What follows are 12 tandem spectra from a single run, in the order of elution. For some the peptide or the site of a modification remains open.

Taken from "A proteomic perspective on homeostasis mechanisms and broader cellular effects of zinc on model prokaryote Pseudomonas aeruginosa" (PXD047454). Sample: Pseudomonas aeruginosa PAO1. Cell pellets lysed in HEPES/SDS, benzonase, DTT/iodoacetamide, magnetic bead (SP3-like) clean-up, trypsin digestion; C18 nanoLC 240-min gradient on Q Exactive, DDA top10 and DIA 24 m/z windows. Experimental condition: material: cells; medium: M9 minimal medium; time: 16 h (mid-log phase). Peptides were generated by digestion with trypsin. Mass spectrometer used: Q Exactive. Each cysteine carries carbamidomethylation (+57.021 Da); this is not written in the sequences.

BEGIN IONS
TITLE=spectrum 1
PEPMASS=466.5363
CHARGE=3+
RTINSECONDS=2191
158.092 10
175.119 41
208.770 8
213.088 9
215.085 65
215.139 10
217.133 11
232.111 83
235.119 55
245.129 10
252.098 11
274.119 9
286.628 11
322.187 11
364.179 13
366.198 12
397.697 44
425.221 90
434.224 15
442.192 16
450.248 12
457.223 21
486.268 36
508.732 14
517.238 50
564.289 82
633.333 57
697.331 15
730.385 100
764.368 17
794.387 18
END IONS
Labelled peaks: {"175.119": "y1", "322.187": "y2", "564.289": "y5", "794.387": "y7", "397.697": "y7(2+)", "158.092": "y1-17"}
Possible peptides:
- STPGCTTEGQGFR	45%
- something unlisted	55%
Precursor neutral mass: 1396.587 Da

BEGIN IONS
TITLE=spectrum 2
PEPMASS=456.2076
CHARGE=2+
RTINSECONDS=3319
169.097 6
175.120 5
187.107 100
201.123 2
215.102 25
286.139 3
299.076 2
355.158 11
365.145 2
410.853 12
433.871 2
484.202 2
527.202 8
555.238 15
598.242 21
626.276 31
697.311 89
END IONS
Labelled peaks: {"484.202": "y5", "555.238": "y6", "626.276": "y7", "697.311": "y8", "215.102": "b2", "286.139": "b3", "187.107": "a2", "365.145": "internal AAAE[Cation:Na]"}
Possible peptides:
- DVAAAEASGV and a sodium ion in place of a proton (+21.982 Da), position not fixed by the fragments	40%
- something unlisted	60%
Precursor neutral mass: 910.401 Da

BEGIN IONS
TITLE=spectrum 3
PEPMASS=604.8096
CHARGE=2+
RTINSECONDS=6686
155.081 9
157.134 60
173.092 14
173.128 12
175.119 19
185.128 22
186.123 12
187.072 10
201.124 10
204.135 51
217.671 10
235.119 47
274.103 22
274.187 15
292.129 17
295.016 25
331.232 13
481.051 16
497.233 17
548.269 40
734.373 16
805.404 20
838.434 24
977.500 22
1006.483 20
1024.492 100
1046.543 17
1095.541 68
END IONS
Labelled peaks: {"204.135": "y2", "838.434": "y8", "1024.492": "y10", "1095.541": "y11", "548.269": "y11(2+)", "185.128": "b2", "734.373": "b7", "805.404": "b8", "186.123": "y2-18", "1006.483": "y10-18", "157.134": "a2", "187.072": "internal GE"}
Possible peptides:
- LAGELLDAAEGK + a sodium ion in place of a proton (+21.982 Da) (site open)	90%
Protein match: Small ribosomal subunit protein uS7 (rpsG, Q9HWD1) | Precursor neutral mass: 1207.605 Da

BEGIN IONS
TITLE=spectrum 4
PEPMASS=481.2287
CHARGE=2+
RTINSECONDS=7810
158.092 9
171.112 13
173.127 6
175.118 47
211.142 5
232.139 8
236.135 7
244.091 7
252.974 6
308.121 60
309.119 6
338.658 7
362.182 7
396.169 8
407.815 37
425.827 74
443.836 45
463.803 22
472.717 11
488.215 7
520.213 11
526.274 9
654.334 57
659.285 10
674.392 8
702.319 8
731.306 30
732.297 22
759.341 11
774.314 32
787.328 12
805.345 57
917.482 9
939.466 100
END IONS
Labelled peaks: {"175.118": "y1", "232.139": "y2", "526.274": "y4", "654.334": "y5", "396.169": "y6(2+)", "171.112": "b2", "308.121": "b3", "787.328": "b7", "158.092": "y1-17", "362.182": "y3-17", "774.314": "y6-17", "759.341": "a7", "472.717": "p-17(2+)"}
Possible peptides:
- GLDQFFGR with a sodium ion in place of a proton (+21.982 Da) (unlocalised)	90%
Protein match: Small ribosomal subunit protein uS9 (rpsI, Q9HVY3) | Precursor neutral mass: 960.443 Da

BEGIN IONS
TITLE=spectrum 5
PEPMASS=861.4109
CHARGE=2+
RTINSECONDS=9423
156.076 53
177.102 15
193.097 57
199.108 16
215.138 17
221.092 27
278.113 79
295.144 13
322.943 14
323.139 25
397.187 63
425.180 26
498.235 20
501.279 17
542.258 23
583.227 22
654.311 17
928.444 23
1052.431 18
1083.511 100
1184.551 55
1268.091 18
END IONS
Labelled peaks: {"156.076": "y1", "501.279": "y4", "1083.511": "y10", "542.258": "y10(2+)", "1184.551": "y11", "221.092": "b2", "278.113": "b3", "425.180": "b4", "193.097": "a2", "397.187": "a4", "199.108": "internal TP", "215.138": "internal IT"}
Possible peptides:
- GYGFITPESGPDVFVH	90%
PTMs: none | Molecular formula: C81H112N18O24 | Calculated mass: 1720.8097 Da | Bond coverage: 7 of 15 | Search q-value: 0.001 | Protein match: Probable cold-shock protein (PA0456, Q9I662) | Precursor neutral mass: 1720.807 Da | Specificity: one end was not made by the enzyme

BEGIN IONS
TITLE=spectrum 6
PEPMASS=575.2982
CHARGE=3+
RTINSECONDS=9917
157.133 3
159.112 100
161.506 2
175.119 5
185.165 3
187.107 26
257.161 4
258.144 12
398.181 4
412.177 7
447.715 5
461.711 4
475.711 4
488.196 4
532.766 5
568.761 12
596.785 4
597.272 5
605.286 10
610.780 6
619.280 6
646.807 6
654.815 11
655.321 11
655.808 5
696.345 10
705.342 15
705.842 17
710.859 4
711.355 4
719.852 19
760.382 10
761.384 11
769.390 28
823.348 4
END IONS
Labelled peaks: {"719.852": "y12(2+)", "769.390": "y13(2+)", "187.107": "b2", "823.348": "b7", "257.161": "y2-18", "258.144": "y2-17", "654.815": "y11-17(2+)", "710.859": "y12-18(2+)", "711.355": "y12-17(2+)", "760.382": "y13-18(2+)", "159.112": "a2", "655.321": "y11-17(2+) iso1"}
Possible peptides:
- SVVLEEQVVDTVLQK with a calcium ion in place of two protons (+37.947 Da) (unlocalised)	40%
- something unlisted	60%
Precursor neutral mass: 1722.873 Da

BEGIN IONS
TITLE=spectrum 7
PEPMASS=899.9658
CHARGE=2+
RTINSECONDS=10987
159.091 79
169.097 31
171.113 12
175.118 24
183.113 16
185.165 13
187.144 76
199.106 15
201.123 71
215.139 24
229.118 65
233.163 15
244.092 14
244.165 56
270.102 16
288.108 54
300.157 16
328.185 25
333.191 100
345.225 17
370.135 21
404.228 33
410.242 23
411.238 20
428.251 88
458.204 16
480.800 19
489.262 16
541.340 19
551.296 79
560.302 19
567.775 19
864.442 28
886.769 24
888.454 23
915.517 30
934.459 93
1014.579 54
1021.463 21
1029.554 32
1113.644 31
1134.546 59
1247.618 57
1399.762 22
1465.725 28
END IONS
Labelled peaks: {"333.191": "y2", "404.228": "y3", "551.296": "y4", "1029.554": "y8", "1399.762": "y11", "169.097": "b2", "1021.463": "b9", "1134.546": "b10", "567.775": "b10(2+)", "1247.618": "b11", "1465.725": "b13", "159.091": "W immonium"}
Possible peptides:
- APTEQEIHDLIFAWK with an M+1 precursor	99%
PTMs: none | Molecular formula: C84H124N20O24 | Calculated mass: 1796.9097 Da | Bond coverage: 8 of 14 | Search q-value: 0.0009 | Protein match: Bifunctional purine biosynthesis protein PurH (purH, Q9HUV9) | Precursor neutral mass: 1797.917 Da (M+1 peak)

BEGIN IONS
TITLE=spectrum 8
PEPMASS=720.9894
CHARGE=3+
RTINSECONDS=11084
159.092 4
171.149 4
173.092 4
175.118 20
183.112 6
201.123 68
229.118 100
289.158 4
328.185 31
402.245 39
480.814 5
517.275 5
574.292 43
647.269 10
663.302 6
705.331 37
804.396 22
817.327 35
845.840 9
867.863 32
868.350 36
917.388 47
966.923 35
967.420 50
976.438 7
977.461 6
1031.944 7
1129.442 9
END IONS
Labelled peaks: {"175.118": "y1", "289.158": "y2", "402.245": "y3", "517.275": "y4", "574.292": "y5", "705.331": "y6", "804.396": "y7", "976.438": "y9", "817.327": "y14(2+)", "867.863": "y15(2+)", "917.388": "y16(2+)", "966.923": "y17(2+)", "229.118": "b2", "328.185": "b3", "201.123": "a2", "967.420": "y17(2+) iso1"}
Possible peptides:
- VEVVTPEDYMGDVMGDLNR, carrying a sodium ion in place of a proton (+21.982 Da) at an undetermined site	90%
Precursor neutral mass: 2159.946 Da

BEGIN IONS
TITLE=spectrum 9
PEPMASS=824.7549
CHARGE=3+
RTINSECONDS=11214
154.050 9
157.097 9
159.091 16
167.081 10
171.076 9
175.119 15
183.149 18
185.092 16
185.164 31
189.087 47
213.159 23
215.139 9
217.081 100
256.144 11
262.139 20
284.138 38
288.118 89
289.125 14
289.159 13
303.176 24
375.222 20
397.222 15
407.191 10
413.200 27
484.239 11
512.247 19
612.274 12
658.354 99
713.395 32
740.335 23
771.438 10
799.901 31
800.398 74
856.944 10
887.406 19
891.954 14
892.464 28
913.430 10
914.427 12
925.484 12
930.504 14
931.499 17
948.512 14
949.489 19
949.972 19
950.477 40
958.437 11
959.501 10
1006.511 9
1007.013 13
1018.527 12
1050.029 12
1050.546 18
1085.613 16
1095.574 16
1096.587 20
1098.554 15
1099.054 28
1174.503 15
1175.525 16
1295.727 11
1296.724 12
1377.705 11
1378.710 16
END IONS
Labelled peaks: {"262.139": "y2", "375.222": "y3", "658.354": "y5", "771.438": "y6", "1295.727": "y12", "217.081": "b2", "288.118": "b3", "1174.503": "b11", "189.087": "a2", "397.222": "internal IPW", "512.247": "internal PWID", "612.274": "internal PTEHF", "159.091": "W immonium", "1296.724": "y12 iso1"}
Possible peptides:
- SEAFPTEHFGAPLGGSLIPWIDK with an M+3 precursor	90%
PTMs: none | Molecular formula: C116H169N27O33 | Calculated mass: 2468.2376 Da | Bond coverage: 7 of 22 | Protein match: Aspartate-semialdehyde dehydrogenase (asd, Q51344) | Precursor neutral mass: 2471.243 Da (M+3 peak)

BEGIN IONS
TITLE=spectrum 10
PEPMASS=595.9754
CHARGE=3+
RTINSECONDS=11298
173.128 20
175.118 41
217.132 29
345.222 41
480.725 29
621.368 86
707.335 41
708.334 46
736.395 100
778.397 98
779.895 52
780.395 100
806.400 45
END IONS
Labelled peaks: {"175.118": "y1", "345.222": "y3", "621.368": "y5", "736.395": "y6", "779.895": "y13(2+)", "707.335": "b7", "806.400": "b8"}
Possible peptides:
- AGVSQLEVPFDYLIGR with a sodium ion in place of a proton (+21.982 Da) (unlocalised)	40%
- something unlisted	60%
Precursor neutral mass: 1784.904 Da

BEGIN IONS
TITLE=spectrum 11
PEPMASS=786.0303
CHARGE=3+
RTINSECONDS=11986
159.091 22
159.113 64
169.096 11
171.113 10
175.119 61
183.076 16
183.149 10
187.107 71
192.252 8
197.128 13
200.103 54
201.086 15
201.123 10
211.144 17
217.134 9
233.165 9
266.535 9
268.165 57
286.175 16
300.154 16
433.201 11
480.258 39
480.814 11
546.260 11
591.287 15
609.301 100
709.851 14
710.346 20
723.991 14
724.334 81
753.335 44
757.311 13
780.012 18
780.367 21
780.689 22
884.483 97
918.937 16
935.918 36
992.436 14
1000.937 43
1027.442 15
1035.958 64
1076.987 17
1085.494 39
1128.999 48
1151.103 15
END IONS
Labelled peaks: {"175.119": "y1", "480.258": "y4", "609.301": "y5", "724.334": "y6", "935.918": "y15(2+)", "1035.958": "y17(2+)", "1085.494": "y18(2+)", "1128.999": "y19(2+)", "187.107": "b2", "286.175": "b3", "591.287": "y5-18", "1027.442": "y17-17(2+)", "1076.987": "y18-17(2+)", "169.096": "b2-18", "268.165": "b3-18", "159.113": "a2", "780.367": "p-17(3+)", "171.113": "internal VA", "183.076": "internal AE-18", "183.149": "internal PL-28", "201.086": "internal AE", "211.144": "internal PL", "300.154": "internal VAE", "159.091": "W immonium"}
Possible peptides:
- VSVAEVIEQPLNEWDEFTGR plus a calcium ion in place of two protons (+37.947 Da), site not determined	40%
- something unlisted	60%
Precursor neutral mass: 2355.069 Da

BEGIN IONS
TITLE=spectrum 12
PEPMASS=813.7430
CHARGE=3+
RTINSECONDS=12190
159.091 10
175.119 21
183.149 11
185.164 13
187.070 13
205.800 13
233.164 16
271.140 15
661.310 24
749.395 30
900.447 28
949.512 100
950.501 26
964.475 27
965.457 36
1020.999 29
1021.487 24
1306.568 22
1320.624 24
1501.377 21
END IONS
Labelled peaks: {"175.119": "y1", "749.395": "y6", "949.512": "y8", "964.475": "y18(2+)", "271.140": "b3", "187.070": "internal GE"}
Possible peptides:
- VGNQLEGETALADAVSLFELANR + a sodium ion in place of a proton (+21.982 Da) (site open)	40%
- something unlisted	60%
Precursor neutral mass: 2438.207 Da